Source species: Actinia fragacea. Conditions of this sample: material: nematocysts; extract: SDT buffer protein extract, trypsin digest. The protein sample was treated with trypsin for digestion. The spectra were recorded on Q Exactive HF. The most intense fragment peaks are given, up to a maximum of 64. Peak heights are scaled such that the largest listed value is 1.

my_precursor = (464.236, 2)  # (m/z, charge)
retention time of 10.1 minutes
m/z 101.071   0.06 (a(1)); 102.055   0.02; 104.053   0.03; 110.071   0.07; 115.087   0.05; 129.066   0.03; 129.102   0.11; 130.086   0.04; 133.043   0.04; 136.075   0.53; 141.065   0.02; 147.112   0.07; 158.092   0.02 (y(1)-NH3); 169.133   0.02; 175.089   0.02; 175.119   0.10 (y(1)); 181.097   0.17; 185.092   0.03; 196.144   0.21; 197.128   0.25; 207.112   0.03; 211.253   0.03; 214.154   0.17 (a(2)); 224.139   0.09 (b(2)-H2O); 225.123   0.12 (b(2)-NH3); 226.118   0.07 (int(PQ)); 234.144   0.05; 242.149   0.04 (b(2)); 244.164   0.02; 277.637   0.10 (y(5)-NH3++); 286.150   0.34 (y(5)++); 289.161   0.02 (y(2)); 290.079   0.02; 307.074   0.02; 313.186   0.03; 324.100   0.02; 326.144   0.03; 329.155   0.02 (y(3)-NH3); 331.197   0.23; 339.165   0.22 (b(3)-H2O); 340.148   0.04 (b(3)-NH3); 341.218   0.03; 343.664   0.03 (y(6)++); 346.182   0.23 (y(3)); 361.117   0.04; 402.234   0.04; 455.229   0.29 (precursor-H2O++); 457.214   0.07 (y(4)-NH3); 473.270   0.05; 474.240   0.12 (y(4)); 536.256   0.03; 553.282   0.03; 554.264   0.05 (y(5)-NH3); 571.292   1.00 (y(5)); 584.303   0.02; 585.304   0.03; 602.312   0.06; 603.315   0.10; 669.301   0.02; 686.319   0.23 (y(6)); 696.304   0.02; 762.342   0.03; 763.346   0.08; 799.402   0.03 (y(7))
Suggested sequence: QLDPQGNR
Assignment confidence: firm
Mods: none; Calculated monoisotopic mass: 926.4570 Da; Matched intensity: 55%; Backbone bonds with an ion: 7 of 7; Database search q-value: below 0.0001; From protein: Myosin-2 essential light chain-like (LOC116290646, A0A6P8HLU3); Order not shown by the fragments: none
Likely interfering peptide: YC(cam)EAAPSK/2 at m/z 463.21, with 147.112 is y(1) | 234.144 is y(2) | 324.100 is b(2) | 331.197 is y(3) | 402.234 is y(4) | 473.270 is y(5) | 602.312 is y(6) | 762.342 is y(7)